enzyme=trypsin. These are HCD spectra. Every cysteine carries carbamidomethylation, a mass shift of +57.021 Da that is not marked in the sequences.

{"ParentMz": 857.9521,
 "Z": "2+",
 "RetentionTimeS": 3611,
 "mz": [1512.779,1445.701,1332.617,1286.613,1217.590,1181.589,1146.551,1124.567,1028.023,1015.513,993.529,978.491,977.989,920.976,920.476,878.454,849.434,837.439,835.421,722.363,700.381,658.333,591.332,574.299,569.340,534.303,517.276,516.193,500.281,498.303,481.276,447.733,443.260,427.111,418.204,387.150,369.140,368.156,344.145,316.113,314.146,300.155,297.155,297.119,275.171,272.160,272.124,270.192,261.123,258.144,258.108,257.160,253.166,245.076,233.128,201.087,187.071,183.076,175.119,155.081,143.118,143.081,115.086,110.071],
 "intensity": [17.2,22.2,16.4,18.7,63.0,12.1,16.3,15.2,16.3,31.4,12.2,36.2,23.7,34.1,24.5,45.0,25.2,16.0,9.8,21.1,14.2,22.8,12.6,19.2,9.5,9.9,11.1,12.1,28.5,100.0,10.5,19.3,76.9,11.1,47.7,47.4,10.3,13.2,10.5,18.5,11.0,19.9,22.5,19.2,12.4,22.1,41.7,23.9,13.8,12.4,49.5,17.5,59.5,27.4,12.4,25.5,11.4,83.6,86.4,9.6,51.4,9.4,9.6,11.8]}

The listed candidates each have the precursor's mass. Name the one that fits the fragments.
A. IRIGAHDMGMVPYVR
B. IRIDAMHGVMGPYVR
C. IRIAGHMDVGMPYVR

B
Matching b and y ions: 7 for A, 18 for B and 9 for C.

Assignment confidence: 99%
Annotation: H immonium 110.071, internal GP 155.081, y1 175.119, internal DA 187.071, internal PY-28 233.128, b2-17 253.166, y2-17 257.160, internal PY 261.123, b2 270.192, internal IDA 300.155, b8^2+ 447.733, b4-17 481.276, b4 498.303, y4-17 517.276, y4 534.303, b5 569.340, y5-17 574.299, b6 700.381, y6 722.363, b7 837.439, precursor-17^2+ 849.434, y8 878.454, b9 993.529, y9 1015.513, b10 1124.567, y10 1146.551, b11 1181.589, y11 1217.590, y12 1332.617, y13 1445.701